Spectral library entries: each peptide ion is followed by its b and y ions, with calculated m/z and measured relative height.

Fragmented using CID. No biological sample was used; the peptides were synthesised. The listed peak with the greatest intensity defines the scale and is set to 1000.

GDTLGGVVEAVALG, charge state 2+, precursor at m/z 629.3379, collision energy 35
189.123 : 56 (y2)
260.160 : 56 (y3)
501.230 : 28 (b6)
559.309 : 56 (y6)
600.299 : 222 (b7)
658.377 : 83 (y7)
699.367 : 56 (b8)
828.410 : 56 (b9)
899.447 : 56 (b10)
998.515 : 278 (b11)
1069.552 : 1000 (b12)

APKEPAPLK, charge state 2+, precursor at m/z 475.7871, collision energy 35
147.113 : 40 (y1)
169.097 : 60 (b2)
260.197 : 20 (y2)
297.192 : 120 (b3)
297.666 : 20 (b6²⁺)
346.192 : 40 (b7²⁺)
357.250 : 190 (y3)
391.742 : 930 (y7²⁺)
402.734 : 40 (b8²⁺)
426.235 : 340 (b4)
428.287 : 20 (y4)
440.269 : 1000 (y8²⁺)
523.287 : 20 (b5)
525.340 : 810 (y5)
594.325 : 130 (b6)
654.382 : 310 (y6)
691.377 : 10 (b7)
782.477 : 280 (y7)
804.461 : 170 (b8)
879.530 : 20 (y8)

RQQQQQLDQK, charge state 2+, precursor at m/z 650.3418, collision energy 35
275.171 : 160 (y2)
335.175 : 50 (b5²⁺)
380.203 : 30 (y6²⁺)
390.198 : 70 (y3)
399.204 : 30 (b6²⁺)
413.226 : 50 (b3)
444.233 : 10 (y7²⁺)
455.746 : 40 (b7²⁺)
503.282 : 80 (y4)
508.262 : 30 (y8²⁺)
513.260 : 40 (b8²⁺)
541.284 : 100 (b4)
572.291 : 110 (y9²⁺)
631.341 : 40 (y5)
669.343 : 70 (b5)
759.400 : 20 (y6)
797.401 : 100 (b6)
910.485 : 220 (b7)
1025.512 : 1000 (b8)
1143.575 : 20 (y9)
1153.571 : 110 (b9)

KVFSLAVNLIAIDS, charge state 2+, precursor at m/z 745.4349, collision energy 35
221.077 : 38 (y2)
228.171 : 12 (b2)
334.161 : 50 (y3)
373.234 : 38 (b7²⁺)
405.198 : 137 (y4)
486.797 : 25 (b9²⁺)
518.282 : 112 (y5)
543.340 : 50 (b10²⁺)
575.355 : 50 (b5)
578.858 : 262 (b11²⁺)
631.366 : 137 (y6)
635.400 : 462 (b12²⁺)
646.392 : 50 (b6)
692.914 : 1000 (b13²⁺)
859.504 : 88 (b8)
972.588 : 188 (b9)
1028.599 : 25 (y10)
1085.672 : 675 (b10)
1156.709 : 350 (b11)
1262.699 : 50 (y12)
1269.793 : 175 (b12)